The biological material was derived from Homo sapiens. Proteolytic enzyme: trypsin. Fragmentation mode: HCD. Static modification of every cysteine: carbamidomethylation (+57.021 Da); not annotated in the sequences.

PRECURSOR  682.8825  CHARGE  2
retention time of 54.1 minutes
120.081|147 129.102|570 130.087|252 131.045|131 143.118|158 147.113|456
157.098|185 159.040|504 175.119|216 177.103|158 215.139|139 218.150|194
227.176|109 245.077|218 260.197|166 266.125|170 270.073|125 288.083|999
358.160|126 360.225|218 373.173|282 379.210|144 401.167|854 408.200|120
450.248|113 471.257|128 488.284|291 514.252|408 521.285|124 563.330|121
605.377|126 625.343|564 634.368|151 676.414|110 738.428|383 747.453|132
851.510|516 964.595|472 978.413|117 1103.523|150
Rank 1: (+43.01)-DEILLLHQAAAK
Est. probability: 99%
Close rivals: none
Molecular formula: C60H101N17O19 | Precursor error: +3.3 ppm | Matched intensity: 76% | Protein match: Sarcolemmal membrane-associated protein (SLMAP, Q14BN4) | Residues: 582-593 | Taxon: Homo sapiens | Measured neutral mass: 1363.750 Da | Order not shown by the fragments: none
Identified fragments: y1+ (147.113); y2+ (218.150); y4+ (360.225); y5+ (488.284); y6+ (625.343); y7+ (738.428); y8+ (851.510); y9+ (964.595); b1+ (159.040); b2+ (288.083); b3+ (401.167); b4+ (514.252); y1-H2O+ (129.102); y1-NH3+ (130.087); y5-NH3+ (471.257); b2-H2O+ (270.073); a1+ (131.045); a3+ (373.173); int(IL) (227.176); int(HQ) (266.125); int(LHQ) (379.210); int(HQAA) (408.200); int(LHQA) (450.248)